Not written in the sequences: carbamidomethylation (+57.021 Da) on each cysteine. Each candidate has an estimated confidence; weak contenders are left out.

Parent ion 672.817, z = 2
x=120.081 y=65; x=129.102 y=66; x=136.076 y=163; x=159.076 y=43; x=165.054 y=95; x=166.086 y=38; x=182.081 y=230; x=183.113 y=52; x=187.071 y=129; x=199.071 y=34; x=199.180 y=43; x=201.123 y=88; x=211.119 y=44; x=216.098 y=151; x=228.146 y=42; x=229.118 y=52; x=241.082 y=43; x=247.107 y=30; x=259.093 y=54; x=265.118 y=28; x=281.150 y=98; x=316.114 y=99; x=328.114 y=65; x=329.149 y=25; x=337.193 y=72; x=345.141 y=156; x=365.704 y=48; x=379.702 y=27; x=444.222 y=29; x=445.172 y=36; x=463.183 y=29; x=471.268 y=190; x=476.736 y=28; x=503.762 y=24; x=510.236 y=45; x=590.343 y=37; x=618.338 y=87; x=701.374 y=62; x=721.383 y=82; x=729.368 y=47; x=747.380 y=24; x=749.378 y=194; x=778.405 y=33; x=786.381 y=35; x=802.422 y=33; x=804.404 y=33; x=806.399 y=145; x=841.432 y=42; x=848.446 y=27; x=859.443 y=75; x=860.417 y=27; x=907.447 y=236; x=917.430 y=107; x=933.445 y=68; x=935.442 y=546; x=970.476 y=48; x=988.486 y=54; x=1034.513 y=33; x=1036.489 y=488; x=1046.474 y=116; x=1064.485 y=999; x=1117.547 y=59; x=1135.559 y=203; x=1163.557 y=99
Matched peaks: 182.081 -> y1+, 281.150 -> y2+, 228.146 -> b2+, 471.268 -> b4+, 618.338 -> b5+, 749.378 -> b6+, 806.399 -> b7+, 935.442 -> b8+, 1064.485 -> b9+, 1163.557 -> b10+, 211.119 -> b2-NH3+, 917.430 -> b8-H2O+, 1046.474 -> b9-H2O+, 590.343 -> a5+, 721.383 -> a6+, 778.405 -> a7+, 907.447 -> a8+, 1036.489 -> a9+, 1135.559 -> a10+, 159.076 -> internal-GE-CO, 187.071 -> internal-GE, 201.123 -> internal-EV-CO, 229.118 -> internal-EV, 241.082 -> internal-EE-H2O, 259.093 -> internal-EE, 316.114 -> internal-GEE, 120.081 -> Imm-F, 136.076 -> Imm-Y
Putative peptide: ARKDFMGEEVY
Chance of being right: 99%
Other contenders: none in contention
Modified residues: none | Chemical formula: C59H89N15O19S | Monoisotopic mass: 1343.6180 Da | Intensity explained: 72% | Observed mass: 1343.619 Da

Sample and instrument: The sample analysed here came from Caenorhabditis elegans. Recorded for this sample: strain: syp-4::ha(ie29); gfp::cosa-1(meIs8); genotype: HA-tagged SYP-4, GFP-tagged COSA-1; material: meiotic nuclei from germline; time: young adult (48 hours after L1); medium: peptone-enriched nematode growth medium with E. coli OP50; treatment: bait: anti-HA antibody (SYP-4::HA); extract: anti-HA immunoprecipitation, in-gel digestion. Protein digestion was performed with chymotrypsin.